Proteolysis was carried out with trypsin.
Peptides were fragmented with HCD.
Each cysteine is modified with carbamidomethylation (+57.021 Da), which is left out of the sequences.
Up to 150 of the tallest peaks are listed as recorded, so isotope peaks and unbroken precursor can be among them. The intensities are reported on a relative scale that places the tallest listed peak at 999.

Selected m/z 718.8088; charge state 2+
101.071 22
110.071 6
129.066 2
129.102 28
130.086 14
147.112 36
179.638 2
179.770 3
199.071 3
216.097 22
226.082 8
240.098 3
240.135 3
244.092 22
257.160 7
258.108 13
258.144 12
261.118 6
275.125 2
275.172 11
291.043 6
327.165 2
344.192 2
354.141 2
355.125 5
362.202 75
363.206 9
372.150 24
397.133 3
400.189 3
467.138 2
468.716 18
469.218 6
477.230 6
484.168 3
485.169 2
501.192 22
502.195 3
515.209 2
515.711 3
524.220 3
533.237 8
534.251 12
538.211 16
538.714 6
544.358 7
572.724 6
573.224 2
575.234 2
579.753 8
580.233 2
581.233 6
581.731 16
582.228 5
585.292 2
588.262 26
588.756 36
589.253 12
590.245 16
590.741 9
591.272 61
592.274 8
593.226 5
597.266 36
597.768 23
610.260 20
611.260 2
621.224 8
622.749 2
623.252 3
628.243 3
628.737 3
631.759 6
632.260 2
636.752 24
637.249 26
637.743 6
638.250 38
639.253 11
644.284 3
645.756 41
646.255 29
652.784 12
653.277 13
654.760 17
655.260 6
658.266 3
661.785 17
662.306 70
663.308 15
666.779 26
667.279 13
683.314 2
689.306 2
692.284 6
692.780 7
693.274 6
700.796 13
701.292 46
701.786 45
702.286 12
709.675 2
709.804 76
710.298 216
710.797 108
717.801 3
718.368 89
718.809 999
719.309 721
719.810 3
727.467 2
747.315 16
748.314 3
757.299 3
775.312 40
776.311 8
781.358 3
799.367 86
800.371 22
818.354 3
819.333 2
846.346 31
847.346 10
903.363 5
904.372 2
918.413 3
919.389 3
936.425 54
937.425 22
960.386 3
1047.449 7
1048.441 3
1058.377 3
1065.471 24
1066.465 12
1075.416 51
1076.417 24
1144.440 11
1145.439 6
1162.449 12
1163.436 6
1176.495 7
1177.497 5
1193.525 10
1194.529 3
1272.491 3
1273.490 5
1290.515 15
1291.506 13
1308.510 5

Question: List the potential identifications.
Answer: NEQEHHAGGDSQK - firm

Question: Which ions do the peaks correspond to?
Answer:
- precursor 2+, 718.809
- precursor 2+ isotope, 719.309
- precursor-NH3 2+, 710.298
- precursor-NH3 2+ isotope, 710.797
- y8, 799.367
- precursor-H2O 2+, 709.804
- y3, 362.202
- y7, 662.306
- y6, 591.272
- y9, 936.425
- b10, 1075.416
- b12 2+, 645.756
- b6, 775.312
- b5, 638.250
- y1, 147.112
- y11 2+, 597.266
- y11-NH3 2+, 588.756
- b7, 846.346
- b12 2+ isotope, 646.255
- y1-H2O, 129.102
- b12-NH3 2+, 637.249
- y11-H2O 2+, 588.262
- y10, 1065.471
- b3, 372.150
- b12-H2O 2+, 636.752
- b10 isotope, 1076.417
- y11 2+ isotope, 597.768
- b4, 501.192
- a2, 216.097
- b2, 244.092
- y9 isotope, 937.425
- immonium Q, 101.071
- y8 isotope, 800.371
- a5, 610.260
- y9 2+, 468.716
- y12 2+, 661.785
- b10 2+, 538.211
- b11 2+, 581.731
- a6, 747.315
- y7 isotope, 663.308
- b12, 1290.515
- y1-NH3, 130.086
- y12-NH3 2+, 653.277
- int EQ, 258.108
- y2-NH3, 258.144
- b11, 1162.449
- y12-H2O 2+, 652.784
- y11-NH3 2+ isotope, 589.253
- y5, 534.251
- y10 isotope, 1066.465
- y2, 275.172
- b5 isotope, 639.253
- b11-H2O, 1144.440
- b7 isotope, 847.346
- y11, 1193.525
- y3 isotope, 363.206
- b6 isotope, 776.311
- b2-H2O, 226.082
- y10 2+, 533.237
- b5-NH3, 621.224
- y6 isotope, 592.274
- y10-H2O, 1047.449
- y11-NH3, 1176.495
- y2-H2O, 257.160
- immonium H, 110.071
- b10 2+ isotope, 538.714
- y4, 477.230
- b11-H2O 2+, 572.724
- y9 2+ isotope, 469.218
- b11-H2O isotope, 1145.439
- y11-NH3 isotope, 1177.497
- b3-NH3, 355.125
- b12-NH3, 1273.490
- b11 2+ isotope, 582.228
- b8, 903.363
- y11 isotope, 1194.529
- b4-NH3, 484.168
- b12-H2O, 1272.491
- a7, 818.354
- b6-H2O, 757.299
- b4 isotope, 502.195
- y9-H2O, 918.413
- int EQ-H2O, 240.098
- y8-H2O, 781.358
- a6 isotope, 748.314
- y8 2+, 400.189
- b9, 960.386
- precursor 2+ 2nd isotope, 719.810
- int HH, 275.125
- b8 isotope, 904.372
- b11-H2O 2+ isotope, 573.224
- y3-H2O, 344.192
- b3-H2O, 354.141
- a5 isotope, 611.260
- int AG, 129.066

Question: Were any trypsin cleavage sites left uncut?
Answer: Zero missed sites.

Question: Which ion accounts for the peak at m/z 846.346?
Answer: The annotation at m/z 846.346 is b7, which stands for the first 7 residues (NEQEHHA), charge 1+.

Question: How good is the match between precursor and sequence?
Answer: The error is -3.2 ppm relative to the theoretical m/z of 718.8111.